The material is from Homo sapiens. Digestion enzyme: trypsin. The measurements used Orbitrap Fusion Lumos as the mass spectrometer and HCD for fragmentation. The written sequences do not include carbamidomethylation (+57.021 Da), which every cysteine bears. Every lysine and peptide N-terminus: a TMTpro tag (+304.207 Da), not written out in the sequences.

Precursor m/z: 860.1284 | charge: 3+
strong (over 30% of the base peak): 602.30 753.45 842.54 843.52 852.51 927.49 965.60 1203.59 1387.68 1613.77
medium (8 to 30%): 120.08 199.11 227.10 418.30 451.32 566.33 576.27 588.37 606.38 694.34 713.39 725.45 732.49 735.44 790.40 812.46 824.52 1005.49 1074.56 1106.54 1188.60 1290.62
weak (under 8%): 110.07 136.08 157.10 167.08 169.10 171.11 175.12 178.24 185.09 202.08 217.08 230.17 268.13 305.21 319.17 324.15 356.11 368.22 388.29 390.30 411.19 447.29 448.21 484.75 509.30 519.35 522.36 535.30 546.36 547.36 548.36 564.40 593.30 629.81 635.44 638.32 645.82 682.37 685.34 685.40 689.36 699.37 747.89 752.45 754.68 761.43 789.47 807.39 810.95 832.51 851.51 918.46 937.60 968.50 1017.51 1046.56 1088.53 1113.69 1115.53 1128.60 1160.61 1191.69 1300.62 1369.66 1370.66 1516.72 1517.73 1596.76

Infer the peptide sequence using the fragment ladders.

From precursor m/z 860.1284 and charge 3+, the neutral mass comes to 2577.363 Da.

Series: y; read from: C-terminus; start: water plus a proton (19.018):
y1 175.12: +156.10 = R
y3 319.17: +144.05 = a gap that fits G + S (order open)
y4 448.21: +129.04 = E
y5 576.27: +128.06 = Q
y6 689.36: +113.09 = L/I
y7 790.40: +101.04 = T
y8 918.46: +128.06 = Q
y9 1005.49: +87.03 = S
y10 1106.54: +101.05 = T
y11 1203.59: +97.05 = P
y12 1290.62: +87.03 = S
y13 1387.68: +97.06 = P
y14 1516.72: +129.04 = E
y15 1613.77: +97.05 = P
Interval from the last y ion to the full peptide (MH+): 964.60 = an unassigned stretch

From a start of one proton (1.007), the b ions read from the N-terminal end:
b1 418.30: +417.29 = L/I with the terminal +304.21
b2 519.35: +101.05 = T
b3 606.38: +87.03 = S
b4 753.45: +147.07 = F
b5 852.51: +99.06 = V
b6 965.60: +113.09 = L/I
b8 1191.69: +226.09 = a gap that fits E + P (order open)

Together the steps give LTSFVLPEPSPTSQTLQE<gap 144.05>R, with each open stretch written as its mass. Read L as L or I.

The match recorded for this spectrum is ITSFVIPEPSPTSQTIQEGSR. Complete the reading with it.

The gap of 144.05 is GS, calculated 144.053.
Calculated mass 2577.361 Da; observed 2577.363 Da.

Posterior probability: 0.99
Annotated peaks: 120.08 [imm(F)], 157.10 [int(PS-28)], 167.08 [int(PS-18)], 171.11 [int(PT-28)], 175.12 [y1], 185.09 [int(PS)], 199.11 [int(PT)], 227.10 [int(PE)], 305.21 [whole tag], 319.17 [y3], 324.15 [int(PEP)], 390.30 [a1], 411.19 [int(PEPS)], 418.30 [b1], 448.21 [y4], 519.35 [b2], 576.27 [y5], 588.37 [b3-18], 593.30 [y11-18^2+], 602.30 [y11^2+], 606.38 [b3], 645.82 [y12^2+], 685.34 [y13-18^2+], 689.36 [y6], 694.34 [y13^2+], 725.45 [a4], 735.44 [b4-18], 753.45 [b4], 790.40 [y7], 807.39 [y15^2+], 824.52 [a5], 852.51 [b5], 918.46 [y8], 937.60 [a6], 965.60 [b6], 1005.49 [y9], 1088.53 [y10-18], 1106.54 [y10], 1191.69 [b8], 1203.59 [y11], 1290.62 [y12], 1369.66 [y13-18], 1370.66 [y13-17], 1387.68 [y13], 1516.72 [y14], 1517.73 [y14 M+1], 1596.76 [y15-17], 1613.77 [y15]